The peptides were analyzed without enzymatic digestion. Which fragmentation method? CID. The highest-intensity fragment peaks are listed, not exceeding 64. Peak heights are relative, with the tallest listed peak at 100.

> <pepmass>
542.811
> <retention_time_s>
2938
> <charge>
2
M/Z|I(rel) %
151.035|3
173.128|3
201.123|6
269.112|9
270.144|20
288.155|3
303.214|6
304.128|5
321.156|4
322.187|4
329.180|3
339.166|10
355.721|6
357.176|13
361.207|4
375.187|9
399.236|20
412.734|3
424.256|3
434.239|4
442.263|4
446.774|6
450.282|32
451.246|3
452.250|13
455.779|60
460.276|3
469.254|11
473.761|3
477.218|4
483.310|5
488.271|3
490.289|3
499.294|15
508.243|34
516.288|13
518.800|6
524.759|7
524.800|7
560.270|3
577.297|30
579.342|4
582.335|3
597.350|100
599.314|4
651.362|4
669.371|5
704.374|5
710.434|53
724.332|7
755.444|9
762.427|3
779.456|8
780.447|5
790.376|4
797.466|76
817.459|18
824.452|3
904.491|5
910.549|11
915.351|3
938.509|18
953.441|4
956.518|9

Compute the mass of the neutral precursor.
Applying (m/z − 1.00728) × 2 yields 1083.607 Da.

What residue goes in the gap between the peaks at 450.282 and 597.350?
Difference 147.068, in line with phenylalanine (F) (residue mass 147.068).

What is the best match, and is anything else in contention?
SSLSLFFRK
Probability correct: 99%
Runners-up: none

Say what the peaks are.
- 173.128: SL-CO internal
- 201.123: SL internal
- 270.144: b_3-H2O
- 288.155: b_3
- 303.214: y_2
- 355.721: y_5++
- 357.176: b_4-H2O
- 375.187: b_4
- 399.236: y_6++
- 446.774: y_7-H2O++
- 450.282: y_3
- 451.246: FFR internal
- 455.779: y_7++
- 460.276: a_5
- 488.271: b_5
- 490.289: y_8-H2O++
- 499.294: y_8++
- 579.342: y_4-H2O
- 597.350: y_4
- 710.434: y_5
- 779.456: y_6-H2O
- 797.466: y_6
- 910.549: y_7
- 938.509: b_8

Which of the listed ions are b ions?
b3, b4, b5 and b8.